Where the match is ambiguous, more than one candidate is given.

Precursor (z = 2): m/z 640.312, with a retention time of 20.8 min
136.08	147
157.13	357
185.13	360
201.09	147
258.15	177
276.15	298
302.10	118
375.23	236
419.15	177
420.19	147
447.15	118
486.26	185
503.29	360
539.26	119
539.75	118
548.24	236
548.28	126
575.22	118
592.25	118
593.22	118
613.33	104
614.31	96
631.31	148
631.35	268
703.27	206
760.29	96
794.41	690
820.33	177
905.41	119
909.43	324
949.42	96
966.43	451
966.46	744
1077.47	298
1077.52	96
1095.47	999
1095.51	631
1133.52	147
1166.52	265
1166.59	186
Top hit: LAEGDYQQVEK (prob. 99%)
PTMs: none; Formula: C55H86N14O21; Monoisotopic mass: 1278.6092 Da; Matched intensity: 52%; From protein: Protein HemY (hemY, P0ACB9); Residues: 95-105; Observed mass: 1278.609 Da; Order not fixed by the main ion series: L1-A2, V9-E10
Marked peaks: 136.08 Imm-Y | 185.13 b2+ | 201.09 internal AE | 258.15 y2-H2O+ | 302.10 internal EGD | 375.23 y3+ | 486.26 y4-NH3+ | 503.29 y4+ | 539.75 y9-NH3++ | 613.33 y5-H2O+ | 631.31 precursor-H2O++ | 631.35 y5+ | 794.41 y6+ | 905.41 b8+ | 909.43 y7+ | 949.42 y8-NH3+ | 966.46 y8+ | 1095.51 y9+ | 1133.52 b10+

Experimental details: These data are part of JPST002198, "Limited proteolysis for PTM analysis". Purified protein subjected to limited proteolysis with trypsin; peptides analysed by LC-MS/MS on a TripleTOF 5600. Proteolysis: trypsin. The instrument in this experiment was TripleTOF 5600.